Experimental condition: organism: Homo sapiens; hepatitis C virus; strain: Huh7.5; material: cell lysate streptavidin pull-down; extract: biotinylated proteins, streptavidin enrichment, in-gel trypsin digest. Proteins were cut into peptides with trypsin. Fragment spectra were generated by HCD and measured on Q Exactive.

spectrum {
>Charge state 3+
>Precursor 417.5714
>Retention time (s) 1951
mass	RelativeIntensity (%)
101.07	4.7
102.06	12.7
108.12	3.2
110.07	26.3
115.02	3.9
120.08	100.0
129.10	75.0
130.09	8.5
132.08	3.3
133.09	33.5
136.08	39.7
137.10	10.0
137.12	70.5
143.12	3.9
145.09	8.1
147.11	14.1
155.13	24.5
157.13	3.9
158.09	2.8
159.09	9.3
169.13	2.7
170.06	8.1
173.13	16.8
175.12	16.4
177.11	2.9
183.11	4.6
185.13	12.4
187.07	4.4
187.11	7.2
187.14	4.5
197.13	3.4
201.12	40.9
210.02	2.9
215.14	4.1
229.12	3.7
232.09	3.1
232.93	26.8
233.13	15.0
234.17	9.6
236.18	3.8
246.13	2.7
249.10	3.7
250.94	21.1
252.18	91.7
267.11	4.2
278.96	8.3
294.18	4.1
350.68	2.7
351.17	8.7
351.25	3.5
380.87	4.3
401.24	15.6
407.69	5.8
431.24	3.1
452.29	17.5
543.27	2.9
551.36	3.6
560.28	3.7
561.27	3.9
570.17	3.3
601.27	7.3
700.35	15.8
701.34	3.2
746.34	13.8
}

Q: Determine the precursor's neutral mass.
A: Taking the proton mass 1.00728 off the m/z and then multiplying by 3 gives 1249.692 Da.

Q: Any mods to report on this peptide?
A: Yes, modified as follows: a heavy SILAC label on K2 and a heavy SILAC label on K11.

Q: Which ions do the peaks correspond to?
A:
ion	m/z
y1 +K(+8.01)	155.13
y2 +P	252.18
y3 +V	351.25
y4 +T	452.29
y5 +V	551.36
b2 +VK(+8.01)	236.18
b6	700.35
b6^2+	350.68
y1-H2O	137.12
y2-H2O	234.17
Imm-E	102.06
Imm-Y	136.08

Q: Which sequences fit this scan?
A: VK(+8.01)GEYDVTVPK(+8.01)
Conf.: 99%

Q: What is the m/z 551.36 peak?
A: The signal at m/z 551.36 corresponds to y5, namely the last 5 residues (VTVPK), charge 1+.

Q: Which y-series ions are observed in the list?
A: y1, y2, y3, y4 and y5.